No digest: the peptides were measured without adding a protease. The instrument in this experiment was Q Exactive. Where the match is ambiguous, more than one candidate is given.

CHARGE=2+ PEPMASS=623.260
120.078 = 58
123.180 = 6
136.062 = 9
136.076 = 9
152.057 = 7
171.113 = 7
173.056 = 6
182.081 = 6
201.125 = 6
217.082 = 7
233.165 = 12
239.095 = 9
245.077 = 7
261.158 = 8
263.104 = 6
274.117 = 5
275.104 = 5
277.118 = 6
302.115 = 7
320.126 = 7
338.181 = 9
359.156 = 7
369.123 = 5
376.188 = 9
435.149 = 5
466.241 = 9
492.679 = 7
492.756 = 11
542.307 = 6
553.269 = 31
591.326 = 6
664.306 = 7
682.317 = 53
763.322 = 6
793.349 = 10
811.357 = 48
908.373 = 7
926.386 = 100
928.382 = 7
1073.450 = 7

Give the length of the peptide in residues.
Peptide length = 10 residues.

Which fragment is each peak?
182.081 is y(1) +Y | 338.181 is y(2) +R | 466.241 is y(3) +Q | 553.269 is y(4) +S | 682.317 is y(5) +E | 811.357 is y(6) +E | 926.386 is y(7) +D | 1073.450 is y(8) +F | 173.056 is b(2) +DG | 320.126 is b(3) +F | 435.149 is b(4) +D | 664.306 is y(5)-H2O | 793.349 is y(6)-H2O | 908.373 is y(7)-H2O | 302.115 is b(3)-H2O | 217.082 is ES internal | 245.077 is DE internal | 263.104 is FD internal | 136.076 is imm(Y)

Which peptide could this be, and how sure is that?
DGFDEESQRY (confidence 0.99)

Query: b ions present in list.
b2, b3 and b4.

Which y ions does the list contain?
y1, y2, y3, y4, y5, y6, y7 and y8.

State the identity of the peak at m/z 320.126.
m/z 320.126 is b(3): the first 3 residues (DGF), charge 1+.

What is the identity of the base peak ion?
What appears at m/z 926.386 is y(7), namely the last 7 residues (DEESQRY), charge 1+.